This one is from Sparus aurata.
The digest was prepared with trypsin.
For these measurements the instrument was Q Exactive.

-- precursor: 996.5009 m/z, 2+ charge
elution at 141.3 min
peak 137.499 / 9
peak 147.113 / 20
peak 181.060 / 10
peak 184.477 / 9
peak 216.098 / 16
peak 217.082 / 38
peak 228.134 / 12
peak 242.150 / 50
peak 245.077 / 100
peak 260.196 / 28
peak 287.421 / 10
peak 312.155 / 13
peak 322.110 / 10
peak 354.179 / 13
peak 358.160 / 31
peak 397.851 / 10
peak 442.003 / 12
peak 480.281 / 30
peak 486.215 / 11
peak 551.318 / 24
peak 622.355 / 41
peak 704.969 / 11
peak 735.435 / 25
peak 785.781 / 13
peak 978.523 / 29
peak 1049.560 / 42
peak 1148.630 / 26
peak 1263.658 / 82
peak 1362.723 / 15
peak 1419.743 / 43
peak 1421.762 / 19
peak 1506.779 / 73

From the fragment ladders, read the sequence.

With m/z 996.5009 and charge 2+, the precursor has a neutral mass of 1990.987 Da.

The y series goes from the C-terminus, and its starting value is water plus a proton (19.018):
y1 147.113: +128.095 = K
y2 260.196: +113.083 = L/I
y4 480.281: +220.085 = a mass that would fit G + Y
y5 551.318: +71.037 = A
y6 622.355: +71.037 = A
y7 735.435: +113.080 = L/I
y9 978.523: +243.088 = a mass that would fit D + Q, or E + N, or G + W
y10 1049.560: +71.037 = A
y11 1148.630: +99.070 = V
y12 1263.658: +115.028 = D
y13 1362.723: +99.065 = V
y14 1419.743: +57.020 = G
y15 1506.779: +87.036 = S
Delta mass, final y ion to intact peptide (MH+): 485.22 = a gap of unknown composition

Stepping through the b ions from the N-terminus, beginning from a proton (1.007):
b2 245.077: +244.070 = a mass that would fit D + E, or M(+15.99) + P
b3 358.160: +113.083 = L/I
b4 486.215: +128.055 = Q

From these steps alone: <gap 244.070>LQSGVDVA<gap 243.088>LAA<gap 220.085>LK. L = Leu or Ile.

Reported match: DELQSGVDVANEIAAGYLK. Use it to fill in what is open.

DE weighs 244.070, for the gap of 244.070.
NE weighs 243.086, for the gap of 243.088.
GY weighs 220.085, for the gap of 220.085.
Peptide mass: 1990.985 Da (calculated).

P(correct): 0.99
What each peak is:
147.113  y1
260.196  y2
480.281  y4
551.318  y5
622.355  y6
735.435  y7
978.523  y9
1049.560  y10
1148.630  y11
1263.658  y12
1362.723  y13
1419.743  y14
1506.779  y15
245.077  b2
358.160  b3
486.215  b4
217.082  a2
216.098  int QS
242.150  int LQ